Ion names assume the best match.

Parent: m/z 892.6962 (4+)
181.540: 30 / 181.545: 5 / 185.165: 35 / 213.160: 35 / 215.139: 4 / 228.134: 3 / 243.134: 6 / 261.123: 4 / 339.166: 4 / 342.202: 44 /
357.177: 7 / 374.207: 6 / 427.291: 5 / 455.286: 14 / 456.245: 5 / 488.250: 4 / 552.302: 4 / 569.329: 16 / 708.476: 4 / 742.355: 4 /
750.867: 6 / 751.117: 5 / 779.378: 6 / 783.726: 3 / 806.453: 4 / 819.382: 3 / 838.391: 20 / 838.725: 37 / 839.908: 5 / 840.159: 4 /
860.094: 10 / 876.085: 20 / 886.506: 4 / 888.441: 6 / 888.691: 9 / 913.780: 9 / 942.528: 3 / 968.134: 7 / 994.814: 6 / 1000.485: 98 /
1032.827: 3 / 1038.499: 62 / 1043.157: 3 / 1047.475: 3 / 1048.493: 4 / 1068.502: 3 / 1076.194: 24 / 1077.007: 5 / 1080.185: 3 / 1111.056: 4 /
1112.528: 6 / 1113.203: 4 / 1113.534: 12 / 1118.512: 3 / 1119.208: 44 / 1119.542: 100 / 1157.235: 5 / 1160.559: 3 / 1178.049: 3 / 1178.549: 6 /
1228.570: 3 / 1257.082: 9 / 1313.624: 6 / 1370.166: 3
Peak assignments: 1048.493 y(17)++, 1077.007 y(18)++ +G, 1112.528 y(19)++ +A, 1178.049 y(20)++ +M, 1228.570 y(21)++ +T, 819.382 y(21)+++, 1257.082 y(22)++ +G, 838.391 y(22)+++, 1313.624 y(23)++ +L, 876.085 y(23)+++, 1370.166 y(24)++ +L, 913.780 y(24)+++, 968.134 y(25)+++ +Y, 1000.485 y(26)+++ +P, 1038.499 y(27)+++ +N, 1076.194 y(28)+++ +I, 1119.208 y(29)+++ +E, 213.160 b(2) +VI, 342.202 b(3) +E, 455.286 b(4) +I, 569.329 b(5) +N, 942.528 b(8) +PYL, 1068.502 y(18)-NH3++, 552.302 b(5)-NH3, 185.165 a(2), 427.291 a(4), 888.441 parent-NH3++++, 215.139 internal IE-CO, 228.134 internal IN, 243.134 internal IE, 261.123 internal PY, 339.166 internal EIN-H2O, 357.177 internal EIN, 374.207 internal PYL, 488.250 internal INPY, 838.725 y(22)+++ 13C, 888.691 parent-NH3++++ 13C, 1119.542 y(29)+++ 13C, 1178.549 y(20)++ 13C
Best candidate: VIEINPYLLGTMAGGAADC(cam)SFWERLLARQC(cam)R
Certainty: 90%
Modified residues: carbamidomethylation on C19 and carbamidomethylation on C30
Formula: C156H247N45O45S3
Monoisotopic mass: 3566.7585 Da
Precursor mass error: -0.8 ppm
Explained intensity: 83%
Bonds covered: 13 of 30
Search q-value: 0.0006
Measured neutral mass: 3566.756 Da
Order taken from the database: V1-I2, G15-R31

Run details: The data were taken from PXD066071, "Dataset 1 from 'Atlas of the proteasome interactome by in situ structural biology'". Species sampled: Homo sapiens. Experimental condition: treatment: in situ SDA crosslinking with UV; fraction: SEC fraction 5. For digestion, trypsin was used. The measurements were made on Orbitrap Eclipse.